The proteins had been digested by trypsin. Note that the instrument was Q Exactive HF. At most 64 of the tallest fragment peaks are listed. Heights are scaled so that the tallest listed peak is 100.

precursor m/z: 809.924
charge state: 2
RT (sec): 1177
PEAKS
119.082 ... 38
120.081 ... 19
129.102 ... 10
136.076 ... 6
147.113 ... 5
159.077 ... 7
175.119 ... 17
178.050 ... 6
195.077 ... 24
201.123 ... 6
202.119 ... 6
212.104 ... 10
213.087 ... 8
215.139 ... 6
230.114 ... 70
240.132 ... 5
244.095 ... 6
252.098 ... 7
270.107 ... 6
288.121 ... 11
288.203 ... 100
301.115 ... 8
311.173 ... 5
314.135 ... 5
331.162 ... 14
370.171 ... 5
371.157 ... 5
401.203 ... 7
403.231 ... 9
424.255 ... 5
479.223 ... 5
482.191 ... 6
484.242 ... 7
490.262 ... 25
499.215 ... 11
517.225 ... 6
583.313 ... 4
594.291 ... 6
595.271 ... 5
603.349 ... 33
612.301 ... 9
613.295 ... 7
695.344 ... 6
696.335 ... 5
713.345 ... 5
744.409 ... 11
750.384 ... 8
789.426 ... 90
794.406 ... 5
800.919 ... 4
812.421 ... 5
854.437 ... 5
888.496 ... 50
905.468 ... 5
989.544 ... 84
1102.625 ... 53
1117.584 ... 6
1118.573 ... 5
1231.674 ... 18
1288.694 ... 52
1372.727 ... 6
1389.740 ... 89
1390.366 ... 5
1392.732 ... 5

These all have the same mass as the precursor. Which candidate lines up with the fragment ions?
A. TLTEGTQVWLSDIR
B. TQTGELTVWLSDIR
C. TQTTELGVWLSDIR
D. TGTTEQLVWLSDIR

Answer: B

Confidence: 0.99
Assignments: 159.077 [internal-TG]; 175.119 [y1]; 201.123 [internal-TV]; 202.119 [a2]; 212.104 [b2-H2O]; 213.087 [b2-NH3]; 215.139 [internal-LT]; 230.114 [b2]; 270.107 [internal-TGE-H2O]; 288.121 [internal-TGE]; 288.203 [y2]; 314.135 [b3-NH3]; 331.162 [b3]; 370.171 [b4-H2O]; 371.157 [b4-NH3]; 401.203 [internal-TGEL]; 403.231 [y3]; 490.262 [y4]; 499.215 [b5-H2O]; 517.225 [b5]; 603.349 [y5]; 612.301 [b6-H2O]; 713.345 [b7-H2O]; 789.426 [y6]; 800.919 [precursor-H2O++]; 812.421 [b8-H2O]; 888.496 [y7]; 989.544 [y8]; 1102.625 [y9]; 1231.674 [y10]; 1288.694 [y11]; 1389.740 [y12]